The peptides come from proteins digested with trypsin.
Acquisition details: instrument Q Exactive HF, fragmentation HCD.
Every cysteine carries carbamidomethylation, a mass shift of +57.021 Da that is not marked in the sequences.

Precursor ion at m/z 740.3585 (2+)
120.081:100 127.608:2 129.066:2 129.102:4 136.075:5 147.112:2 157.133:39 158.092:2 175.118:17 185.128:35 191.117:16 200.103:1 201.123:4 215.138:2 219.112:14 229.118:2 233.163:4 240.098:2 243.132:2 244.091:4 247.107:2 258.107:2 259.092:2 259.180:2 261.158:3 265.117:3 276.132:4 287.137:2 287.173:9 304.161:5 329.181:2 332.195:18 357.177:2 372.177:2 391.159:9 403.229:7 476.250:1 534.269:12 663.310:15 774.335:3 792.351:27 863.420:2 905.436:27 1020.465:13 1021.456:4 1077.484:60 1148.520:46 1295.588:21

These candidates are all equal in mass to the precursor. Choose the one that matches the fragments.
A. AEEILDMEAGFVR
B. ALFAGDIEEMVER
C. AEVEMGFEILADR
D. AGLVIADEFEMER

B, namely ALFAGDIEEMVER. b and y ion matches: 1 for A, 13 for B, 1 for C and 3 for D.

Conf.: 0.99
Fragment annotation: {"imm(F)": 120.081, "AG internal": 129.066, "a2": 157.133, "y1-NH3": 158.092, "y1": 175.118, "b2": 185.128, "FA-CO internal": 191.117, "DI-CO internal": 201.123, "IE-CO internal": 215.138, "FA internal": 219.112, "DI internal": 229.118, "LF-CO internal": 233.163, "IE internal": 243.132, "AGD internal": 244.091, "EE internal": 259.092, "LF internal": 261.158, "FAG internal": 276.132, "y2-NH3": 287.137, "y2": 304.161, "b3": 332.195, "AGDI internal": 357.177, "IEE internal": 372.177, "FAGD internal": 391.159, "b4": 403.229, "y4": 534.269, "y5": 663.310, "y6-H2O": 774.335, "y6": 792.351, "y7": 905.436, "y8": 1020.465, "b10": 1077.484, "y10": 1148.520, "y11": 1295.588}